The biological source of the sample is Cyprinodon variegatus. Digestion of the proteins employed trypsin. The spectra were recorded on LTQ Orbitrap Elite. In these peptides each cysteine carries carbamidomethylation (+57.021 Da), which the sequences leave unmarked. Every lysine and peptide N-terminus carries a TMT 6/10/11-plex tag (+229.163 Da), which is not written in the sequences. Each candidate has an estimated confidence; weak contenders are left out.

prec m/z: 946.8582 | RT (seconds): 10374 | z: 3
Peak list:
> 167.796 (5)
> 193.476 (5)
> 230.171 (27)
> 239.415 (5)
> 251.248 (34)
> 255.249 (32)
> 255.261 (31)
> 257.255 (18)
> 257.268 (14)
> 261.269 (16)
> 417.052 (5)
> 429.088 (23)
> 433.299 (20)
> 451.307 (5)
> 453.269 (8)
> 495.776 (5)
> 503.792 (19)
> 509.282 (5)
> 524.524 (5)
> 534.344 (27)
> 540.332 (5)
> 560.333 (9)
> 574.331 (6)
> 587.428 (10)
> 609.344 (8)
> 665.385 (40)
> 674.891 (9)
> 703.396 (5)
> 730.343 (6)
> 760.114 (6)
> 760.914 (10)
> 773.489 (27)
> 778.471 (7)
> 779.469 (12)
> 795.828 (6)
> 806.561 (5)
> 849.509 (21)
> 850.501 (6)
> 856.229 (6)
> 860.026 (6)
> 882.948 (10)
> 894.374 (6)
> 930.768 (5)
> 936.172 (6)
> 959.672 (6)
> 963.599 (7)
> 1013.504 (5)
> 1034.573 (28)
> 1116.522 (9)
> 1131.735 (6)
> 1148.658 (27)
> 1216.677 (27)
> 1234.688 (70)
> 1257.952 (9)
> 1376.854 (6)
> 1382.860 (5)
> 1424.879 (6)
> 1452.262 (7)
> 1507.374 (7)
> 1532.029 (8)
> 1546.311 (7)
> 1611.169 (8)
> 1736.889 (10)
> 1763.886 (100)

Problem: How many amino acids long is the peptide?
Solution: 20 residues in total.

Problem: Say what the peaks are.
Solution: 433.299 y2, 534.344 y3, 665.385 y4, 778.471 y5, 849.509 y6, 587.428 b1, 773.489 b3, 1034.573 b5, 574.331 b6^2+, 1234.688 b7, 1763.886 b12, 509.282 b5-17^2+, 1216.677 b7-18, 230.171 whole tag

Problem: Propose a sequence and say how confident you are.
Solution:
  KADCTLSIGDEDLLALMTGK (firm)

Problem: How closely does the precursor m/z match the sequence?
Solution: Error in ppm: +1.4 (calculated m/z 946.8568).

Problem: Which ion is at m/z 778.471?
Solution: mz=778.471; ion=y5; description=the last 5 residues (LMTGK), charge 1+

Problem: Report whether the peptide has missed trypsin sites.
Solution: 1 (after K1).